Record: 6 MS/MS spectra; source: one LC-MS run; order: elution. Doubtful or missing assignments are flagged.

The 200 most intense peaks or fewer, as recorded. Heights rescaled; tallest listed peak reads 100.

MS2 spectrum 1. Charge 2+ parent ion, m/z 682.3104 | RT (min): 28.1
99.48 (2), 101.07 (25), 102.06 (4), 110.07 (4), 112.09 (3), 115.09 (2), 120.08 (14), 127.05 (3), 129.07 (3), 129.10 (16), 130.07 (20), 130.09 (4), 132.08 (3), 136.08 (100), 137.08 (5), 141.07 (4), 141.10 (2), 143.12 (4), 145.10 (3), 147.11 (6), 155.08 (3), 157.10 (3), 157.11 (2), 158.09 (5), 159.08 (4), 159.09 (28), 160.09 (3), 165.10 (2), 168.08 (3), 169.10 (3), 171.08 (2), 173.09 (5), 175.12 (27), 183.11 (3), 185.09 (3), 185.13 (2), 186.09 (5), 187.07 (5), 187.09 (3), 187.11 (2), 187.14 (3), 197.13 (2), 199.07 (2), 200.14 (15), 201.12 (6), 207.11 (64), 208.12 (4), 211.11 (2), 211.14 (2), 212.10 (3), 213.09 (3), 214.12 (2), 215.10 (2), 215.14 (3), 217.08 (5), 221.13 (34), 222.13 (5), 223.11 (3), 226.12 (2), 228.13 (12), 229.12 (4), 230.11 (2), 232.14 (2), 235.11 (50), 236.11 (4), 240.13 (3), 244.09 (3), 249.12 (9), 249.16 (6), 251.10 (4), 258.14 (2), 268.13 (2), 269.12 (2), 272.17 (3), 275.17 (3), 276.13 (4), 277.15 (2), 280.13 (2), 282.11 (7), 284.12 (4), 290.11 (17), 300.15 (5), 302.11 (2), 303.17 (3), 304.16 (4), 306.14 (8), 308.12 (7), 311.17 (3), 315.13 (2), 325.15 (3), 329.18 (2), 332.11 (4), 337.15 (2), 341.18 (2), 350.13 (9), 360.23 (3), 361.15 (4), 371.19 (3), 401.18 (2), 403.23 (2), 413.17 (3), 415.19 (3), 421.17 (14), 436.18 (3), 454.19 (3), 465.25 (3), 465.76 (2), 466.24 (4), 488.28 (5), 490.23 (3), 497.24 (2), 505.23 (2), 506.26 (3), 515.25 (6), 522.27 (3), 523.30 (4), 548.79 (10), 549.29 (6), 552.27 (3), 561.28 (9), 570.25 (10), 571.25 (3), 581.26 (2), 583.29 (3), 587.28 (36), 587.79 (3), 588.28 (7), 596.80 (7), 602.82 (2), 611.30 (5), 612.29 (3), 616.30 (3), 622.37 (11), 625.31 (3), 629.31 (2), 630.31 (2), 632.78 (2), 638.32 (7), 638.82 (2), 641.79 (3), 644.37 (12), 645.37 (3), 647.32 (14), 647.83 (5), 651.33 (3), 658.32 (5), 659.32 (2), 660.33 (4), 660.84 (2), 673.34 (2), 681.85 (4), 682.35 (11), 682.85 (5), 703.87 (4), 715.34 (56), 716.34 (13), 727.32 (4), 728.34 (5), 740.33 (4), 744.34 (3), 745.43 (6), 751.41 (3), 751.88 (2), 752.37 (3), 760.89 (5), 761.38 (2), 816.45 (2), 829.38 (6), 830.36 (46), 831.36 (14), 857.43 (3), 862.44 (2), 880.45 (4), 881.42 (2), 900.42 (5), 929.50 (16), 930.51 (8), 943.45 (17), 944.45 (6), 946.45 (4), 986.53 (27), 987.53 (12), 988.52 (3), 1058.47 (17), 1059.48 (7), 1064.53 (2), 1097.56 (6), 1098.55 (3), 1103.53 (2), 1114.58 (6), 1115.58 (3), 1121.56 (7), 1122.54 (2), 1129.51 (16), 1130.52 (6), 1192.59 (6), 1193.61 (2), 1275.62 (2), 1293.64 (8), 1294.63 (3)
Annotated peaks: {"101.07": "int. GA-CO", "102.06": "Imm-E", "112.09": "Imm-R-NH3", "129.07": "int. GA", "136.08": "Imm-Y", "137.08": "Imm-Y 13C", "141.10": "int. AP-CO", "157.11": "y1-H2O", "158.09": "y1-NH3", "159.08": "int. AD-CO", "169.10": "int. AP", "175.12": "y1", "187.07": "int. AD", "201.12": "int. DI-CO", "207.11": "a2", "208.12": "a2 13C", "226.12": "int. GAP", "229.12": "int. DI", "235.11": "b2", "236.11": "b2 13C", "244.09": "int. DGA", "284.12": "int. PE[Carbamidomethyl]", "300.15": "int. ADI", "304.16": "y2", "306.14": "b3", "350.13": "int. YAD", "413.17": "int. PE[Carbamidomethyl]E", "421.17": "b4", "490.23": "y3", "570.25": "y4-NH3", "571.25": "y4-NH3 13C", "587.28": "y4", "588.28": "y4 13C", "658.32": "y5", "659.32": "y5 13C", "715.34": "y6", "716.34": "y6 13C", "830.36": "y7", "831.36": "y7 13C", "943.45": "y8", "944.45": "y8 13C", "1058.47": "y9", "1059.48": "y9 13C", "1129.51": "y10", "1130.52": "y10 13C"}
Plausible peptides: {"AYADIDGAPE[Carbamidomethyl]ER": "likely, 65%", "AYADIDGAPEE[Carbamidomethyl]R": "unlikely, 5%"}
The site of the modification is ambiguous.

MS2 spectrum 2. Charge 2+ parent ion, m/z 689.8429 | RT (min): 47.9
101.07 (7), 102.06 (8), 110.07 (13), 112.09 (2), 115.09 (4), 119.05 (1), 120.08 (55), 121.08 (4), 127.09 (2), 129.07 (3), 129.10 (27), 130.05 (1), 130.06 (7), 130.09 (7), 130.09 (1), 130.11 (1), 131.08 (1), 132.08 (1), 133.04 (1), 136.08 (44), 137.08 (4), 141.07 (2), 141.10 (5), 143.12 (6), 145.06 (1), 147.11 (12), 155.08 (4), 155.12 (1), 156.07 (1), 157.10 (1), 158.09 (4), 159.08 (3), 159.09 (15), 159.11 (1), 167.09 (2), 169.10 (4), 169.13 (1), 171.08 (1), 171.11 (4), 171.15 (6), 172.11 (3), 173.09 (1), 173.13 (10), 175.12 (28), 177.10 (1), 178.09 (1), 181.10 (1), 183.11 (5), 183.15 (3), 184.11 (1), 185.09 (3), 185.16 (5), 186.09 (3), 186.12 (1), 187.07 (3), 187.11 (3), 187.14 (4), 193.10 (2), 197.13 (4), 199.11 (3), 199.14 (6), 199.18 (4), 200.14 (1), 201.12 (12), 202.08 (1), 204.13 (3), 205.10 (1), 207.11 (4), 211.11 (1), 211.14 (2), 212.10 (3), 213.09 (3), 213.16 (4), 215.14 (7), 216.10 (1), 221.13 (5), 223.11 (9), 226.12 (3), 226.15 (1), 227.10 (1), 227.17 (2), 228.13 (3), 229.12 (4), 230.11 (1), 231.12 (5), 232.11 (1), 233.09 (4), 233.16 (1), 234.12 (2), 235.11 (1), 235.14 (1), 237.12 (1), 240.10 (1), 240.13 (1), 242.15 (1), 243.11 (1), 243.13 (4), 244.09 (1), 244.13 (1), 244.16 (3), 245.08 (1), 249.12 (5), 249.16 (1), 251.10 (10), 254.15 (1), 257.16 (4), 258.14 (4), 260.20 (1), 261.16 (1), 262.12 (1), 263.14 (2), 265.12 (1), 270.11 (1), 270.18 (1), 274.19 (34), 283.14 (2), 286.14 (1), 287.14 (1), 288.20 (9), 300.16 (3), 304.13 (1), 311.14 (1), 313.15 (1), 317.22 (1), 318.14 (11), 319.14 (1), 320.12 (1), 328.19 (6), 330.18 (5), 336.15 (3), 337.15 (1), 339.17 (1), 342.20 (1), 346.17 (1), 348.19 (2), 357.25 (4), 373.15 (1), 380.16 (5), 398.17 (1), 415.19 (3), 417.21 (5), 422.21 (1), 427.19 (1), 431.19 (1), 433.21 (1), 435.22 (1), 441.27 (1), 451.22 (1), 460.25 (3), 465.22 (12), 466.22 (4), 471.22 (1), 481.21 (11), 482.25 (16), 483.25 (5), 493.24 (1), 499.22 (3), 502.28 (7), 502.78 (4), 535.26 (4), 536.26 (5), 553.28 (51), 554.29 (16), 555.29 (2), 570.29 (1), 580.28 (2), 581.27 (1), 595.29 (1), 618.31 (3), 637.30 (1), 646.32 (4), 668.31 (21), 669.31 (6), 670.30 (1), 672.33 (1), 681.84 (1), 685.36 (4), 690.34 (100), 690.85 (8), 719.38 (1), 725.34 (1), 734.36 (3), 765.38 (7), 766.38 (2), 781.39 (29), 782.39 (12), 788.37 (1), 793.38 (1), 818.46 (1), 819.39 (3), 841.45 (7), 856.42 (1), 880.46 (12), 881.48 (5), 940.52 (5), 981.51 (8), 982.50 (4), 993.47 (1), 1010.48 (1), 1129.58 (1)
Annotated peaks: {"110.07": "Imm-H", "112.09": "Imm-R-NH3", "120.08": "Imm-F", "121.08": "Imm-F 13C", "136.08": "Imm-Y", "137.08": "Imm-Y 13C", "157.10": "int. AP[Oxidation]-CO", "158.09": "y1-NH3", "159.08": "int. DA-CO", "171.08": "int. P[Oxidation]G", "173.13": "int. TV-CO", "175.12": "y1", "183.11": "int. TV-H2O", "185.09": "int. AP[Oxidation]", "185.16": "int. VI-CO", "187.07": "int. DA", "201.12": "int. TV", "207.11": "int. SF-CO", "213.16": "int. VI", "221.13": "int. FT-CO", "223.11": "a2", "229.12": "int. ID", "233.09": "b2-H2O", "235.11": "int. SF", "249.12": "int. FT", "251.10": "b2", "300.16": "int. IDA", "318.14": "int. SFT-H2O", "319.14": "int. SFT-H2O 13C", "328.19": "int. VID", "330.18": "int. FTV-H2O", "336.15": "int. SFT", "348.19": "int. FTV", "380.16": "b3-H2O", "398.17": "b3", "465.22": "y4-NH3", "466.22": "y4-NH3 13C", "471.22": "a4", "481.21": "b4-H2O", "482.25": "y4", "483.25": "y4 13C", "499.22": "b4", "536.26": "y5-NH3", "553.28": "y5", "554.29": "y5 13C", "555.29": "y5 13C2", "580.28": "b5-H2O", "668.31": "y6", "669.31": "y6 13C", "781.39": "y7", "782.39": "y7 13C", "880.46": "y8", "981.51": "y9", "1010.48": "b9"}
Plausible peptides: {"YSFTVIDAP[Oxidation]GHR": "possible, 55%", "YSFTVIDAPGH[Oxidation]R": "unlikely, 15%"}
The site of the modification is ambiguous.

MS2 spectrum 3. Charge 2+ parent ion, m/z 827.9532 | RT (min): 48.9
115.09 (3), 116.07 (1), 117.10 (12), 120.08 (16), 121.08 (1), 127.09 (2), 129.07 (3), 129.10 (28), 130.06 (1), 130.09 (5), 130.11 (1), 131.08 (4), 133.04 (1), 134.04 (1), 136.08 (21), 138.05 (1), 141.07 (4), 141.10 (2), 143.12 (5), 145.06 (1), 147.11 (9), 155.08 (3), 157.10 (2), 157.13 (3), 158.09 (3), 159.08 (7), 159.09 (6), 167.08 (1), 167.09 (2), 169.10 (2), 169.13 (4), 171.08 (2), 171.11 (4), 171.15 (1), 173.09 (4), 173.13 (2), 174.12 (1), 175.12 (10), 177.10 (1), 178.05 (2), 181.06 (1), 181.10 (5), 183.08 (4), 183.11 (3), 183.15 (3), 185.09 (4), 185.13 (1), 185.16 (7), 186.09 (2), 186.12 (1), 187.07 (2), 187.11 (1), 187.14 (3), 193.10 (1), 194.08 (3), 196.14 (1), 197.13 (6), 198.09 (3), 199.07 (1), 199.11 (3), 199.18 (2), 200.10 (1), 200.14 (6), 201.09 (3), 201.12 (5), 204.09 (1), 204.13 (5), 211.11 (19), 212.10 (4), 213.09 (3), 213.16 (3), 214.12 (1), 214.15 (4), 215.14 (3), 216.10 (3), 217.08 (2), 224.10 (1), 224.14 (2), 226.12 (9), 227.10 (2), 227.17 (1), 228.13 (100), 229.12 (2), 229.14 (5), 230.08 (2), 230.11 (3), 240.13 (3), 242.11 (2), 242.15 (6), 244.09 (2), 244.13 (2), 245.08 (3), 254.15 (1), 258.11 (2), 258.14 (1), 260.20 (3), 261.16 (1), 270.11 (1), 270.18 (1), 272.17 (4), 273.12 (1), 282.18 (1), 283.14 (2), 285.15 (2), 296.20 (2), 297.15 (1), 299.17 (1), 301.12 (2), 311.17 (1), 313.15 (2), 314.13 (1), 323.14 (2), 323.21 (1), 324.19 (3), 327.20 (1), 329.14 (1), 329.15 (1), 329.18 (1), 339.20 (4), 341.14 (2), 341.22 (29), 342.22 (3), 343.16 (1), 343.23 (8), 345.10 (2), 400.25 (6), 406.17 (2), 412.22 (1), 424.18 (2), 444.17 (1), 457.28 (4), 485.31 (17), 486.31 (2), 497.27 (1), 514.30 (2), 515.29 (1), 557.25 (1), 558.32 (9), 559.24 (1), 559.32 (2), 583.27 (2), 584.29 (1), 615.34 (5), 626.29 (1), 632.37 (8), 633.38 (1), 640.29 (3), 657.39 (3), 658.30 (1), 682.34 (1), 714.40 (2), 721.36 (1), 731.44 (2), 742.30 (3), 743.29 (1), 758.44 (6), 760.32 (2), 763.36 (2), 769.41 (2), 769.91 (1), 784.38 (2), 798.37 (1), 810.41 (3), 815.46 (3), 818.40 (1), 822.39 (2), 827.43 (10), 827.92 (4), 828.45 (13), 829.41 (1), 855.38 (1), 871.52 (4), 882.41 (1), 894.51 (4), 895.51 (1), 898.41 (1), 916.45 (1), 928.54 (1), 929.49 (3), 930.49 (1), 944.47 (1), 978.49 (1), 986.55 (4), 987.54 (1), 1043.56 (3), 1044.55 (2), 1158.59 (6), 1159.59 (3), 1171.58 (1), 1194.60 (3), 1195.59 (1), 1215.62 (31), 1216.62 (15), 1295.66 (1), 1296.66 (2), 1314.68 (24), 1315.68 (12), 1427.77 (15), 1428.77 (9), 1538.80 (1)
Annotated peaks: {"129.10": "y1-H2O", "130.09": "y1-NH3", "130.11": "y1-H2O 13C", "147.11": "y1", "157.10": "int. VG", "169.13": "int. PV-CO", "173.13": "int. TV-CO", "183.11": "int. TV-H2O", "185.16": "int. IV-CO", "187.14": "int. LT-CO", "197.13": "int. PV", "198.09": "int. TN-H2O", "200.14": "a2", "201.12": "int. TV", "211.11": "b2-NH3", "212.10": "int. NP", "213.16": "int. IV", "214.15": "int. QI-CO", "215.14": "int. LT", "216.10": "int. TN", "228.13": "b2", "229.12": "int. DL", "229.14": "b2 13C", "230.08": "int. GD[Carbamidomethyl]", "242.15": "int. QI", "270.18": "int. IVG", "311.17": "int. NPV", "323.21": "b3-H2O", "324.19": "b3-NH3", "329.14": "int. VGD[Carbamidomethyl]", "341.22": "b3", "342.22": "b3 13C", "343.23": "y3", "345.10": "int. GD[Carbamidomethyl]D", "412.22": "int. VTNP", "444.17": "int. VGD[Carbamidomethyl]D", "457.28": "y4", "558.32": "y5", "657.39": "y6", "758.44": "y7", "769.41": "y14-H2O++", "769.91": "y14-H2O++ 13C", "784.38": "b7", "871.52": "y8", "986.55": "y9", "1158.59": "y10", "1159.59": "y10 13C", "1215.62": "y11", "1216.62": "y11 13C", "1296.66": "y12-H2O", "1314.68": "y12", "1315.68": "y12 13C", "1427.77": "y13", "1428.77": "y13 13C", "1538.80": "y14-NH3"}
Plausible peptides: {"VQIVGD[Carbamidomethyl]DLTVTNPVK": "possible, 45%", "VQIVGDD[Carbamidomethyl]LTVTNPVK": "unlikely, 30%"}
The site of the modification is ambiguous.

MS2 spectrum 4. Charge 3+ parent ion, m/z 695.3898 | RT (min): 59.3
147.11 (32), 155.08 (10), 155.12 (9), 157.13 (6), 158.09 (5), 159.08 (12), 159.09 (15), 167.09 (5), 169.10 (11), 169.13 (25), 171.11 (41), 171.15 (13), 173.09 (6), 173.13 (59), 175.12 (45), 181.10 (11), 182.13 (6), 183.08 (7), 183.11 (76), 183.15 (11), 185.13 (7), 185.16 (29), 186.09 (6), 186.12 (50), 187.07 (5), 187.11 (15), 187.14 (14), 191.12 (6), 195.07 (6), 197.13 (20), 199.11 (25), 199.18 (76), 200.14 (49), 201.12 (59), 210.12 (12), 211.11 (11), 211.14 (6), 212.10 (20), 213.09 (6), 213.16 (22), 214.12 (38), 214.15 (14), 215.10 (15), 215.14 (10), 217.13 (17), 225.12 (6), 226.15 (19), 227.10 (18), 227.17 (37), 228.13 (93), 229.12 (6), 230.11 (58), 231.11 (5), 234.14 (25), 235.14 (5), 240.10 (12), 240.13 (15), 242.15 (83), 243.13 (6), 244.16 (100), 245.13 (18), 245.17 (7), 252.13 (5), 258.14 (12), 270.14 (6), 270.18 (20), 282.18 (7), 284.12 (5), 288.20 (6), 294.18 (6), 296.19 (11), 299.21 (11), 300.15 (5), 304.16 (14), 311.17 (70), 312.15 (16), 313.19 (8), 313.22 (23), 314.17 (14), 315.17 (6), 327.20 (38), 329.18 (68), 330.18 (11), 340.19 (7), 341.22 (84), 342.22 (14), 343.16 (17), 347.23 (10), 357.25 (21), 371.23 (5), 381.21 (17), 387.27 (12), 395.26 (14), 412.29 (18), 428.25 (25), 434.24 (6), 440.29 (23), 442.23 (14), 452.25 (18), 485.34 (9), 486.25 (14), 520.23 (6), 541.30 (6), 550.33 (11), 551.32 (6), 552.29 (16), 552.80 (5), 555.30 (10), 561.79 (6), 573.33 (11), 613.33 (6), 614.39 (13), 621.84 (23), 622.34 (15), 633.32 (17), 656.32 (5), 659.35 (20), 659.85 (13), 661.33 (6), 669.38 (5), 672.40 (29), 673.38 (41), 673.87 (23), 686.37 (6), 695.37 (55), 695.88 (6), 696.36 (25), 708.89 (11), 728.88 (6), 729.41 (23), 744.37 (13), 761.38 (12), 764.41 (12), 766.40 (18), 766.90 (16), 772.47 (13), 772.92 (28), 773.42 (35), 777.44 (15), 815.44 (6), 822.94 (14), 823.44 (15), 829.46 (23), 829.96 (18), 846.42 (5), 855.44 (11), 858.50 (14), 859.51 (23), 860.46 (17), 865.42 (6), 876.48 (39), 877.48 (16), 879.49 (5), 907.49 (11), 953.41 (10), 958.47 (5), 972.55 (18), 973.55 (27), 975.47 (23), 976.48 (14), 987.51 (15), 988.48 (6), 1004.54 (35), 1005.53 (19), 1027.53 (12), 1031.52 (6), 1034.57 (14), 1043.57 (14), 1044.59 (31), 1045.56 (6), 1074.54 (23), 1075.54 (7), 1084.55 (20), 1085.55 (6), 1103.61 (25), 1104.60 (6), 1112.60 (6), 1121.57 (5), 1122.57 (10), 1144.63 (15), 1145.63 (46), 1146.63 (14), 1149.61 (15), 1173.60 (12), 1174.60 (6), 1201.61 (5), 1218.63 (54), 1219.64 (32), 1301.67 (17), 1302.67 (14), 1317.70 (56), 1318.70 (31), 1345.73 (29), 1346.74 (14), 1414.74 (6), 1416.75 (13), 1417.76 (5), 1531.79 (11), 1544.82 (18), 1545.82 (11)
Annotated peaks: {"147.11": "y1", "199.18": "a2", "227.17": "b2", "234.14": "y2", "313.22": "a3", "341.22": "b3", "342.22": "b3 13C", "347.23": "y3", "412.29": "a4", "440.29": "b4", "673.38": "y12++", "728.88": "y13-H2O++", "766.40": "y14++", "777.44": "y7", "822.94": "y15++", "823.44": "y15++ 13C", "860.46": "b16-H2O++", "1149.61": "y10", "1345.73": "y12", "1346.74": "y12 13C", "1531.79": "y14"}
Plausible peptides: {"IINVIGEPVDEKGP[Oxidation]IFLSK": "likely, 70%"}

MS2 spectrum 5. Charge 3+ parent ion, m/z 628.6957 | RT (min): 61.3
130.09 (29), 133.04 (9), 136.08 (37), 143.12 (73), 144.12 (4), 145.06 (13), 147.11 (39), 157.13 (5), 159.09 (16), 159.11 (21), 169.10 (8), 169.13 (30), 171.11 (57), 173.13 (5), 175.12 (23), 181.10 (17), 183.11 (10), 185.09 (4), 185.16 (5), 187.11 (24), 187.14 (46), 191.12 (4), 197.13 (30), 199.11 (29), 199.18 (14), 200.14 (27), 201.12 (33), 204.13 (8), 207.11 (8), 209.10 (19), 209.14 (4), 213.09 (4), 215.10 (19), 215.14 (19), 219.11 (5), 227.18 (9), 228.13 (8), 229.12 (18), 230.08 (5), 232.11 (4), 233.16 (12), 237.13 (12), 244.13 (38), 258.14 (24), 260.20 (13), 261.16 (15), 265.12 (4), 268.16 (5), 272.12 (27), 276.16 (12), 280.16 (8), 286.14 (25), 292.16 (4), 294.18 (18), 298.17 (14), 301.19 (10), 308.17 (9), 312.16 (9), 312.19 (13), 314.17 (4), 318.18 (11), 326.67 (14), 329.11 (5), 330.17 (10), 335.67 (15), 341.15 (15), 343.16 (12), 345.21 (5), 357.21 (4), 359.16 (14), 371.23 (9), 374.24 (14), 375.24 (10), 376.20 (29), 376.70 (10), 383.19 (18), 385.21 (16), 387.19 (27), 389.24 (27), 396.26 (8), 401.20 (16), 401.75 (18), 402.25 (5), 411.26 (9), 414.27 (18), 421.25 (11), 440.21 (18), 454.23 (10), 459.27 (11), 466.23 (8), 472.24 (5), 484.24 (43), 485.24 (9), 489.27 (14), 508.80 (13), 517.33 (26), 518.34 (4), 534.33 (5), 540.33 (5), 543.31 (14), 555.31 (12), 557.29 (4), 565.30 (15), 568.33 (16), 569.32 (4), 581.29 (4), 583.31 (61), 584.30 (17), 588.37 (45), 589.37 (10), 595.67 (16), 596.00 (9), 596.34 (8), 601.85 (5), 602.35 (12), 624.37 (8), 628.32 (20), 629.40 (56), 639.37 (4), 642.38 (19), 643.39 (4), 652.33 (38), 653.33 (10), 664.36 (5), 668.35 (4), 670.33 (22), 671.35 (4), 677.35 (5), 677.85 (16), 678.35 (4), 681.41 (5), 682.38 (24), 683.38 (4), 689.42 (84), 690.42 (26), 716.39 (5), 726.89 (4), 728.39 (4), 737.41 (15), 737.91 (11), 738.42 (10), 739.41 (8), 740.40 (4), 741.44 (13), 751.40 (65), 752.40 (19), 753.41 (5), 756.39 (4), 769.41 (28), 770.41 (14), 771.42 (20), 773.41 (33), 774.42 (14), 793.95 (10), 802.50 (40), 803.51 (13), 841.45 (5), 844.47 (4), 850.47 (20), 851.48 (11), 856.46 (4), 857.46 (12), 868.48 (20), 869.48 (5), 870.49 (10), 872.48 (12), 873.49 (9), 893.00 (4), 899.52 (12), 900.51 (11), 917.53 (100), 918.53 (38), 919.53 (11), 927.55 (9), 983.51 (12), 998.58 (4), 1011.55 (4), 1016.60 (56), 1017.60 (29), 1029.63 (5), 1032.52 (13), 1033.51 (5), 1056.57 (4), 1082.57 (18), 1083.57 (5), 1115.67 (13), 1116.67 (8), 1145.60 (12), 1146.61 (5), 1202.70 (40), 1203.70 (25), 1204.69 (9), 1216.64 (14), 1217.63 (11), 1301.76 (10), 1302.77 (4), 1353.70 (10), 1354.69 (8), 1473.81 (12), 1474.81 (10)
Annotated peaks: {"130.09": "y1-NH3", "147.11": "y1", "159.11": "int. VS-CO", "169.10": "int. VS-H2O", "169.13": "a2", "171.11": "int. PT-CO", "181.10": "int. PT-H2O", "187.11": "int. VS", "187.14": "int. TI-CO", "197.13": "b2", "199.11": "int. PT", "200.14": "int. AK", "201.12": "int. DL-CO", "215.10": "int. VD", "215.14": "int. TI", "229.12": "int. DL", "244.13": "int. D[Carbamidomethyl]V-CO", "258.14": "y2-H2O", "272.12": "int. D[Carbamidomethyl]V", "276.16": "y2", "280.16": "b3-H2O", "286.14": "int. ID[Carbamidomethyl]", "294.18": "int. PTI-H2O", "298.17": "b3", "301.19": "int. TAK", "312.16": "int. DLT-H2O", "312.19": "int. PTI", "314.17": "int. VVD", "330.17": "int. DLT", "341.15": "int. D[Carbamidomethyl]VS-H2O", "345.21": "y6++", "359.16": "int. D[Carbamidomethyl]VS", "371.23": "y3-H2O", "385.21": "int. ID[Carbamidomethyl]V", "387.19": "int. TID[Carbamidomethyl]", "389.24": "y3", "401.20": "int. SVVD", "401.75": "y7++", "402.25": "y7++ 13C", "411.26": "b4", "414.27": "int. LTAK", "459.27": "y8++", "472.24": "int. ID[Carbamidomethyl]VS", "484.24": "int. PTID[Carbamidomethyl]", "485.24": "int. PTID[Carbamidomethyl] 13C", "508.80": "y9++", "517.33": "y4", "518.34": "y4 13C", "565.30": "b5-H2O", "583.31": "b5", "584.30": "b5 13C", "588.37": "y5", "589.37": "y5 13C", "595.67": "y16+++", "596.00": "y16+++ 13C", "596.34": "y16+++ 13C2", "601.85": "y11++", "642.38": "y12-H2O++", "664.36": "b6-H2O", "670.33": "int. PTID[Carbamidomethyl]VS", "682.38": "b6", "683.38": "b6 13C", "689.42": "y6", "690.42": "y6 13C", "737.41": "y13++", "737.91": "y13++ 13C", "739.41": "b14-H2O++", "751.40": "b7-H2O", "752.40": "b7-H2O 13C", "753.41": "b7-H2O 13C2", "769.41": "b7", "770.41": "b7 13C", "793.95": "y14++", "802.50": "y7", "803.51": "y7 13C", "844.47": "y15++", "850.47": "b8-H2O", "868.48": "b8", "869.48": "b8 13C", "893.00": "y16++", "899.52": "y8-H2O", "900.51": "y8-H2O 13C", "917.53": "y8", "918.53": "y8 13C", "919.53": "y8 13C2", "998.58": "y9-H2O", "1016.60": "y9", "1017.60": "y9 13C", "1082.57": "b10", "1083.57": "b10 13C", "1115.67": "y10", "1116.67": "y10 13C", "1202.70": "y11", "1203.70": "y11 13C", "1301.76": "y12", "1302.77": "y12 13C", "1473.81": "y13", "1474.81": "y13 13C"}
Plausible peptides: {"VPTID[Carbamidomethyl]VSVVDLTAKLEK": "probable, 85%", "PVTID[Carbamidomethyl]VSVVDLTAKLEK": "unlikely, 5%"}
Two adjacent residues could be the other way round.
Formula: C84H146N20O28 | Matched intensity: 64%

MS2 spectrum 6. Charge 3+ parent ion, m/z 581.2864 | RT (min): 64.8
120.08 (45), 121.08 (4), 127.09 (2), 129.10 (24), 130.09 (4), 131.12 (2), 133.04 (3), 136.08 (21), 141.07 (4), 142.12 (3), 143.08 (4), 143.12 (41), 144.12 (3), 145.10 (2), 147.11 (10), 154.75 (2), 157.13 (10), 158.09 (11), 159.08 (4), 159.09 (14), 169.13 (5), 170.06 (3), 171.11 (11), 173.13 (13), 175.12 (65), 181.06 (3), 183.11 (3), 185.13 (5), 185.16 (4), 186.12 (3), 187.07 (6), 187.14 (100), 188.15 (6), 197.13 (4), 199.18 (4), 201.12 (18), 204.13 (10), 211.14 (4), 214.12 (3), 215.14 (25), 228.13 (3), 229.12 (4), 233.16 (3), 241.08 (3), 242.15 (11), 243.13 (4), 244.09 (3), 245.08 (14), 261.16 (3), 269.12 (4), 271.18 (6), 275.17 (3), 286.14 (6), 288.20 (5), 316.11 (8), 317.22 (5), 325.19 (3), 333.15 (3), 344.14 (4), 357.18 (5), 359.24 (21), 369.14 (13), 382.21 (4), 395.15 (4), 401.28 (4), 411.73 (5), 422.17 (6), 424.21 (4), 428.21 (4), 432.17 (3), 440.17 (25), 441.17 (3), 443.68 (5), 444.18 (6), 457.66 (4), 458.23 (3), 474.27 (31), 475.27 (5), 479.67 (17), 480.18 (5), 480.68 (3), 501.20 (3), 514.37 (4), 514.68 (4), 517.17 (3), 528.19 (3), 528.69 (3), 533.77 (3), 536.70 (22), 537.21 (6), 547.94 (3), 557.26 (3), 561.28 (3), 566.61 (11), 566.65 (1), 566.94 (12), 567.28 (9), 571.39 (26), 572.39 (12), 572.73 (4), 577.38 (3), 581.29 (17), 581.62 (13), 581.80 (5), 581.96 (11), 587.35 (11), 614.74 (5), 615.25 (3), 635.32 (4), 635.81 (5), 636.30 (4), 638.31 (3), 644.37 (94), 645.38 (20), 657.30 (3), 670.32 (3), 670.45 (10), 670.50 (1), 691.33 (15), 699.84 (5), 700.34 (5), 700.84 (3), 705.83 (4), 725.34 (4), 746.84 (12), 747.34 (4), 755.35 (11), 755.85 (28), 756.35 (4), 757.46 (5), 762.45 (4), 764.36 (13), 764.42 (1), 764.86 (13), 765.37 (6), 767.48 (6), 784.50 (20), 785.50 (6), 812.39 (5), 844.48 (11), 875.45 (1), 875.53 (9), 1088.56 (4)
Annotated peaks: {"120.08": "Imm-F", "121.08": "Imm-F 13C", "158.09": "y1-NH3", "175.12": "y1", "187.14": "a2", "188.15": "a2 13C", "197.13": "b2-H2O", "215.14": "b2", "271.18": "y2-NH3", "288.20": "y2", "316.11": "int. EEG", "333.15": "int. GFAG", "401.28": "y3", "514.37": "y4", "571.39": "y5", "572.39": "y5 13C", "635.32": "y12++", "635.81": "y12++ 13C", "670.45": "y6", "699.84": "y13++", "700.34": "y13++ 13C", "700.84": "y13++ 13C2", "755.35": "y14-H2O++", "755.85": "y14-NH3++", "756.35": "y14-NH3++ 13C", "764.36": "y14++", "764.86": "y14++ 13C", "767.48": "y7-NH3", "784.50": "y7", "785.50": "y7 13C"}
Plausible peptides: {"TLEEGFAGDNVGILLR plus a calcium ion in place of two protons (+37.947 Da), site not determined": "probable, 90%"}

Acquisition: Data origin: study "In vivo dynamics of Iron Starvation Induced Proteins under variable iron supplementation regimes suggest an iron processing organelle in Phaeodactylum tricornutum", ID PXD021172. The sample under study is from Phaeodactylum tricornutum. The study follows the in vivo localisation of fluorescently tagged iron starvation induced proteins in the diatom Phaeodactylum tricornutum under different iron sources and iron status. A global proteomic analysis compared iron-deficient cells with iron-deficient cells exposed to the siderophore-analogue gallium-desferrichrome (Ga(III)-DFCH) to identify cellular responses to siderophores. Sample conditions: material: cells. Proteolysis was carried out with trypsin. Spectra from Q Exactive Plus.